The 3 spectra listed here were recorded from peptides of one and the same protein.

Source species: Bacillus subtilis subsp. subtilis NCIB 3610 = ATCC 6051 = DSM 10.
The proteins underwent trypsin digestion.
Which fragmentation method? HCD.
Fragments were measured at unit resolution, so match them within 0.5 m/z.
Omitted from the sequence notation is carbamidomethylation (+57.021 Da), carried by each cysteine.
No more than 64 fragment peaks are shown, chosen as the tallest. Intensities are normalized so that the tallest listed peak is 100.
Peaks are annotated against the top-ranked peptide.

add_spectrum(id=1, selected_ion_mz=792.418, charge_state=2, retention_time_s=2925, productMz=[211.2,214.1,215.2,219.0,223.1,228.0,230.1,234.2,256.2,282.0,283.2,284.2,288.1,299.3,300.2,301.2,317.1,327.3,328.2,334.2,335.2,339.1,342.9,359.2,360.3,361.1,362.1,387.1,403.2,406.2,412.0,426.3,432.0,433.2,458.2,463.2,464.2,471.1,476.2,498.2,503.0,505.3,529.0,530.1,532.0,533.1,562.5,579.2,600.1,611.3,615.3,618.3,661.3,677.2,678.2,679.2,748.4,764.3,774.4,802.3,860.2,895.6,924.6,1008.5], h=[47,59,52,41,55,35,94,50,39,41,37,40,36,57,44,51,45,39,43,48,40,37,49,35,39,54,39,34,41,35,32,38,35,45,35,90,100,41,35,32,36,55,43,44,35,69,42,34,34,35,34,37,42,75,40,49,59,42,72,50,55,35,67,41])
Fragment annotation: 230.1: b2 | 234.2: y2 | 317.1: b3 | 463.2: y5 | 677.2: y7 | 678.2: y7 isotope | 748.4: y8 | 895.6: y9 | 1008.5: y10 or b10
Candidates:
#1 TQSTASLFATITGASK	99%

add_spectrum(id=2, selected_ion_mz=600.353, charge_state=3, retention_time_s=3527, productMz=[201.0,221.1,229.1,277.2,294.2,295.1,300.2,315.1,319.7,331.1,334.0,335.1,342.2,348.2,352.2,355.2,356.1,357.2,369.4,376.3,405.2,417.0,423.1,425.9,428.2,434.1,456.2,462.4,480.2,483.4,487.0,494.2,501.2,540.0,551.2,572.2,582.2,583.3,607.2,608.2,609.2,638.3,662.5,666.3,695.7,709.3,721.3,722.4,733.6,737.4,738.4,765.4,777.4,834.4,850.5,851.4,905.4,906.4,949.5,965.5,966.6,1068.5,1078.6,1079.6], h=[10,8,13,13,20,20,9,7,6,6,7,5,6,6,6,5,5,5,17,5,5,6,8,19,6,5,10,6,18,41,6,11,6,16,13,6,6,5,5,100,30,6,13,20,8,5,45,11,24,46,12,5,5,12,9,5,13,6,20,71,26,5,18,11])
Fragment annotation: 201.0: b2 | 229.1: b4++ | 277.2: b5++ or y2-NH3 | 294.2: y2 | 357.2: b3 | 369.4: b7++ | 405.2: y3-H2O | 423.1: y3 | 425.9: b8++ | 428.2: a4 | 456.2: b4 | 480.2: y4 | 483.4: b9++ | 540.0: b10++ | 551.2: y5 | 608.2: y6 | 609.2: y6 isotope | 666.3: b6 | 721.3: y7 | 722.4: y7 isotope | 737.4: b7 | 738.4: b7 isotope | 834.4: y8 | 850.5: b8 | 851.4: b8 isotope | 949.5: y9 | 965.5: b9 | 966.6: b9 isotope | 1078.6: b10 | 1079.6: b10 isotope
Candidates:
#1 TVRVPLALDLLGAGEFK	99%

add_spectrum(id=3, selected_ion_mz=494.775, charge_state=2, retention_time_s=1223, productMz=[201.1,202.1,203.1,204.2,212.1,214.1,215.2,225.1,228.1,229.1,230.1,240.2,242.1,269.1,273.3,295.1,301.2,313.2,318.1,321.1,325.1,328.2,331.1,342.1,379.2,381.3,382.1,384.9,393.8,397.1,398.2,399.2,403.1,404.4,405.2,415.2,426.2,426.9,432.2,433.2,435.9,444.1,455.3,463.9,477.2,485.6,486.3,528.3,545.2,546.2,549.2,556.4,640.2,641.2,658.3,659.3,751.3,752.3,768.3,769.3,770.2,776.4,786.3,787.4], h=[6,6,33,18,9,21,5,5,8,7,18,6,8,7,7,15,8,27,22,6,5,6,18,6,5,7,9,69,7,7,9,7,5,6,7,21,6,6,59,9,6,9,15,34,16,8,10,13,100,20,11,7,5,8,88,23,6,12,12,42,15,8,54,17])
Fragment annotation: 203.1: b2 | 318.1: y3 | 331.1: b3 | 393.8: y7++ | 415.2: y4-NH3 | 426.2: b4-H2O | 432.2: y4 | 433.2: y4 isotope | 444.1: b4 | 485.6: prec-H2O++ | 545.2: y5 | 546.2: y5 isotope | 658.3: y6 | 659.3: y6 isotope | 768.3: b7-NH3 | 786.3: y7 | 787.4: y7 isotope
Candidates:
#1 TTQILNNGK	99%

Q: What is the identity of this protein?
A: Biofilm-surface layer protein A (bslA, P71014).

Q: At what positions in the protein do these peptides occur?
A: TQSTASLFATITGASK (44-59), TTQILNNGK (105-113), TVRVPLALDLLGAGEFK (114-130).

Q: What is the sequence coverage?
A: 23%, that is 42 of 181 residues.